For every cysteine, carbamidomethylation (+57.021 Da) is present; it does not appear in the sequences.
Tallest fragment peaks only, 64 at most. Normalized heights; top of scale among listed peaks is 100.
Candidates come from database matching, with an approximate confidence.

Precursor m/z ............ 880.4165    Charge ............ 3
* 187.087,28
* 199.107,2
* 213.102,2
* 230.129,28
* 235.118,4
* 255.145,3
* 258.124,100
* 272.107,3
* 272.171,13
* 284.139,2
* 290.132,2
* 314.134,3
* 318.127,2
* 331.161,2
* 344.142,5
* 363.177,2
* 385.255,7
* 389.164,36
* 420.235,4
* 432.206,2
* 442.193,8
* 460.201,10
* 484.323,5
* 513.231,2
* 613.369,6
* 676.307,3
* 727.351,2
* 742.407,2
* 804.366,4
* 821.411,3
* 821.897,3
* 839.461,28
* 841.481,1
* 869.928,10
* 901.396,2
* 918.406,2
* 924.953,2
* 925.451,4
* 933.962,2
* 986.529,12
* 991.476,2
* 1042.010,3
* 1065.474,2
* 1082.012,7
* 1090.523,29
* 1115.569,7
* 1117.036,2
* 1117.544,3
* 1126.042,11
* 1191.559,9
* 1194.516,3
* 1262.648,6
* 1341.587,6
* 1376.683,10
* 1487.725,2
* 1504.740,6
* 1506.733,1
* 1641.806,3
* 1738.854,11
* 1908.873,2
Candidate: AWMAPTDQPHQNFEFPEEVLPR - secure
Modified residues: none | Explained intensity: 86% | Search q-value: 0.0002 | Residues the ladder does not order: A1-W2, P21-R22
Peak identities: internal-PT at 199.107; a(2) at 230.129; internal-PH at 235.118; y(2)-NH3 at 255.145; b(2) at 258.124; y(2) at 272.171; internal-WM-CO at 290.132; internal-PTD at 314.134; internal-WM at 318.127; internal-QPH at 363.177; y(3) at 385.255; b(3) at 389.164; y(7)++ at 420.235; a(4) at 432.206; b(4)-H2O at 442.193; b(4) at 460.201; y(4) at 484.323; y(5) at 613.369; internal-PTDQPH at 676.307; y(6) at 742.407; y(13)++ at 821.411; y(7) at 839.461; y(14)++ at 869.928; b(8) at 901.396; y(15)-H2O++ at 924.953; y(15)-NH3++ at 925.451; y(15)++ at 933.962; y(8) at 986.529; y(16)++ at 991.476; y(17)++ at 1042.010; y(18)-NH3++ at 1082.012; y(18)++ at 1090.523; y(9) at 1115.569; y(19)-H2O++ at 1117.036; y(19)-H2O++ isotope at 1117.544; y(19)++ at 1126.042; y(20)++ at 1191.559; y(10) at 1262.648; y(11) at 1376.683; y(12)-NH3 at 1487.725; y(12) at 1504.740; y(13) at 1641.806; y(14) at 1738.854

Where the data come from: This sample is of Phormidium sp. OSCR origin. Stable isotope probing with 13C-bicarbonate combined with metaproteomics was used to follow carbon transfer from the cyanobacterium Candidatus Phormidium alkaliphilum to heterotrophic members of an alkaliphilic soda-lake consortium. Cultures from a stirred photobioreactor received 2% 13C bicarbonate under a 16:8 h light:dark cycle. Samples were taken initially and at the end of each day and night over two days. Sample conditions: material: cell pellet; treatment: 13C-bicarbonate (2% 13C); setting: stirred photobioreactor, 16:8 h light:dark. The digestion used trypsin. Peptides were fragmented with HCD and the spectra were recorded on Q Exactive.